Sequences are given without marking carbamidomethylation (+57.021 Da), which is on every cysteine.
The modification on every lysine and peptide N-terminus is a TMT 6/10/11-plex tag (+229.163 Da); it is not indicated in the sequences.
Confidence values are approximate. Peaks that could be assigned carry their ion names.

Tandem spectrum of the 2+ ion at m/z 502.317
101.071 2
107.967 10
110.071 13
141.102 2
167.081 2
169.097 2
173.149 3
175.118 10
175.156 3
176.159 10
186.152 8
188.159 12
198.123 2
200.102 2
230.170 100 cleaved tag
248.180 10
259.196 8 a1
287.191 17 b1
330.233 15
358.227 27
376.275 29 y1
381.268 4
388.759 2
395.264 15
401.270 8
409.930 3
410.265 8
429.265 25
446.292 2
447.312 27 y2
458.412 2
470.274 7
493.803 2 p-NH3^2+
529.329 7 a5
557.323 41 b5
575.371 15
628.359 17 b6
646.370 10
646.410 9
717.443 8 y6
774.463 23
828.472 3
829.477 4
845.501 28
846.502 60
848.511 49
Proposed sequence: GGGGVAK
How sure: fair
Not ruled out: none close

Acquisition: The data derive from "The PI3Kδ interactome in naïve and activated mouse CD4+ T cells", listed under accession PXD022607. Material from Mus musculus was analysed. Sample details: material: CD4+ T cell blasts; extract: streptavidin affinity purification; mixed: p110δ-AviTag vs control pull-down, unstimulated vs TCR-stimulated. Enzymatic digestion was performed using trypsin. Instrument = Q Exactive Plus; fragmentation = HCD.